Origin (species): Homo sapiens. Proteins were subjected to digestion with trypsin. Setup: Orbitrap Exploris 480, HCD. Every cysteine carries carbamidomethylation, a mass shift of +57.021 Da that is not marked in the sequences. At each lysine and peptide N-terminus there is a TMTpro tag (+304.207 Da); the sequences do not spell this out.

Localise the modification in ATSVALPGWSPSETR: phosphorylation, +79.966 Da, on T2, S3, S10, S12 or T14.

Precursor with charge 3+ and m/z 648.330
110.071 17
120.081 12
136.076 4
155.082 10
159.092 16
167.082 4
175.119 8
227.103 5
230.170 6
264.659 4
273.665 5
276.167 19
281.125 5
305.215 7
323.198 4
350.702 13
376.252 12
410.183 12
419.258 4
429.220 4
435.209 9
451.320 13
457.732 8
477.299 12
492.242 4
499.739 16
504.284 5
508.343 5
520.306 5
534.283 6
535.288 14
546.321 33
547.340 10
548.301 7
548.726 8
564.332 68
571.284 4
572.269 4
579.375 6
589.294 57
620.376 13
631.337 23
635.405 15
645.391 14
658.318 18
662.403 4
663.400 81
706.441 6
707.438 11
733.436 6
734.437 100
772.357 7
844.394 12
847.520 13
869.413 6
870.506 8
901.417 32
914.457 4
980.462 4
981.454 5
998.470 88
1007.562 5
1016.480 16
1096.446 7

Take y(4) at 492.242 and y(5) at 589.294: this evidence fits S10 and not S12. y(2) at 276.167, y(4) at 492.242 and y(5) at 589.294 can be explained by S10 but not by T14. Supporting ion data: b(3) at 564.332, b(4) at 663.400 and b(5) at 734.437. Fit: S10, not S3. The modification is located at S10, i.e. ATSVALPGWS(+79.97)PSETR.

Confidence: highly likely, 90%
Annotation: 155.082: internal PG, 159.092: immonium W, 175.119: y(1), 276.167: y(2), 305.215: intact tag, 376.252: b(1), 477.299: b(2), 492.242: y(4), 499.739: y(9)-H3PO4^2+, 546.321: b(3)-H2O, 548.726: y(9)^2+, 564.332: b(3), 571.284: y(5)-H2O, 572.269: y(5)-NH3, 589.294: y(5), 635.405: a(4), 645.391: b(4)-H2O, 658.318: y(6)-H3PO4, 663.400: b(4), 706.441: a(5), 734.437: b(5), 844.394: y(7)-H3PO4, 847.520: b(6), 901.417: y(8)-H3PO4, 998.470: y(9)-H3PO4, 1096.446: y(9)